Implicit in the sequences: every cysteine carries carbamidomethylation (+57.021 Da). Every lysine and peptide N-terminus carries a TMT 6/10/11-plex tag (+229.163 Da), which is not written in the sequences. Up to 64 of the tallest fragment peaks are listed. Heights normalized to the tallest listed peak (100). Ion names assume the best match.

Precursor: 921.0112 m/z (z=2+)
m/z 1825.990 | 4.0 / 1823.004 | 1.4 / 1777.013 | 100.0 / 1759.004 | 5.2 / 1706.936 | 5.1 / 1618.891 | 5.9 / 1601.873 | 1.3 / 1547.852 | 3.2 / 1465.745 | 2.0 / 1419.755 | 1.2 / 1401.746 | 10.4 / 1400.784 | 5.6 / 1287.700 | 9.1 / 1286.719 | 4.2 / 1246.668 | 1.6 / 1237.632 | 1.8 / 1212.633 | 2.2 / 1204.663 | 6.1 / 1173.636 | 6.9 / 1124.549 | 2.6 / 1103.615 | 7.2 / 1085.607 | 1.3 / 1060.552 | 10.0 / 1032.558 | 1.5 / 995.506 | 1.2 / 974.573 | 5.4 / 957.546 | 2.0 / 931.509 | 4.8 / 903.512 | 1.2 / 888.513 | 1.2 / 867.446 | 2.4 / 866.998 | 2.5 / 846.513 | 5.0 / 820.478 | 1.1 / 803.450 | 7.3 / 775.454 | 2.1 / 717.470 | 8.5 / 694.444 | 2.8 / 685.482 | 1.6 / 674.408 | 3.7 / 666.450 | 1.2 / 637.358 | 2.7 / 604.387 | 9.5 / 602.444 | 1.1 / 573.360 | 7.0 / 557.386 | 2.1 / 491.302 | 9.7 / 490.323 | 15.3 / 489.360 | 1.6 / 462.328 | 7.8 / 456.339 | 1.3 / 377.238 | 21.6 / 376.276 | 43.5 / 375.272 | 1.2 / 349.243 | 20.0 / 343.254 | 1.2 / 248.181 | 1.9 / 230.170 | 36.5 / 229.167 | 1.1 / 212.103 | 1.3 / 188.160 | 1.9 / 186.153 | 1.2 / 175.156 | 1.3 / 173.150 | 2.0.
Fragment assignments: 376.276 = y1; 491.302 = y2; 604.387 = y3; 717.470 = y4; 846.513 = y5; 974.573 = y6; 1103.615 = y7; 1204.663 = y8; 377.238 = b1; 490.323 = b2; 637.358 = b3; 867.446 = b5; 995.506 = b6; 1124.549 = b7; 1237.632 = b8; 1465.745 = b10; 957.546 = y6-NH3; 1085.607 = y7-H2O; 1287.700 = y9-CH4SO; 1400.784 = y10-CH4SO; 573.360 = b3-CH4SO; 674.408 = b4-CH4SO; 803.450 = b5-CH4SO; 931.509 = b6-CH4SO; 1060.552 = b7-CH4SO; 1173.636 = b8-CH4SO; 1286.719 = b9-CH4SO; 1401.746 = b10-CH4SO; 349.243 = a1; 462.328 = a2; 230.170 = cleaved tag
First choice: FLM(ox)TEQELLDK
Est. probability: 99%
Molecular formula: C77[13C]8H139N15[15N]2O25S
Mass error: +1.1 ppm
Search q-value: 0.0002

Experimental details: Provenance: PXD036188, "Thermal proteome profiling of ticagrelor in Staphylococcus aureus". The sample was prepared from Staphylococcus aureus. Two-dimensional thermal proteome profiling (temperature and ticagrelor concentration) was used to find proteins whose stability or abundance changes when Staphylococcus aureus lysate or live cells are exposed to the antiplatelet drug ticagrelor. This was part of a study of drug combinations in Gram-positive bacteria, where ticagrelor synergised with cationic antibiotics. Cells or lysate treated with ticagrelor doses, heated across a temperature range; soluble protein collected, processed by modified SP3, trypsin-digested, TMT-labelled, analysed by shotgun LC-MS/MS on a Q Exactive Orbitrap. Recorded for this sample: tmt mix: ticagrelor doses and temperatures (2D thermal proteome profiling). The proteins were cleaved with trypsin. These spectra were measured on Q Exactive.